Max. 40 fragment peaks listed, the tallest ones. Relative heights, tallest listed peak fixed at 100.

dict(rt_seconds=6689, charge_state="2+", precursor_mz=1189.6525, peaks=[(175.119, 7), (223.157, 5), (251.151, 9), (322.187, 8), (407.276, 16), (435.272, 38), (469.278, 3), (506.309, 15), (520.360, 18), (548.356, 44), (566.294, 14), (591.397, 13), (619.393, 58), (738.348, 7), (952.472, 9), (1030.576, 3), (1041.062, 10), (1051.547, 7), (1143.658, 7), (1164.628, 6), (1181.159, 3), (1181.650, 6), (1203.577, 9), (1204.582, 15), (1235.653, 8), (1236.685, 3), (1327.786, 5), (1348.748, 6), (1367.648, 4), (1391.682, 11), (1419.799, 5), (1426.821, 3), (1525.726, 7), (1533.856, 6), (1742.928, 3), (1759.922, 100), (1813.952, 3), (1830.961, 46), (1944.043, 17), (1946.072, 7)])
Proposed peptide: LALHLAPENALAIVTLGDVYER
Confidence: 99%
Lower-ranked matches: none in contention
PTMs: none
Elemental formula: C108H176N28O32
Calculated monoisotopic mass: 2377.3005 Da
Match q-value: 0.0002
Neutral mass: 2377.290 Da
Fragment ions: 175.119 = y1, 223.157 = int. LH-CO, 251.151 = int. LH, 322.187 = int. ALH, 407.276 = a4, 435.272 = b4, 520.360 = a5, 548.356 = b5, 566.294 = y4, 591.397 = a6, 619.393 = b6, 738.348 = y6, 952.472 = y8, 1030.576 = b10, 1041.062 = y19 2+, 1051.547 = y9, 1143.658 = b11, 1164.628 = y10, 1181.159 = p-NH3 2+, 1181.650 = p-NH3 2+ M+1, 1235.653 = y11, 1327.786 = b13, 1348.748 = y12, 1419.799 = y13, 1426.821 = b14, 1759.922 = y16, 1813.952 = y17-NH3, 1830.961 = y17, 1944.043 = y18

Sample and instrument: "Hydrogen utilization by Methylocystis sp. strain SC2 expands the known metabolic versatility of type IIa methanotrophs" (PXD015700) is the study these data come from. The sample analysed here came from Methylocystis hydrogenophila. Recorded for this sample: strain: SC2; material: cells. Proteins were subjected to digestion with trypsin. The peptides were measured on Q Exactive.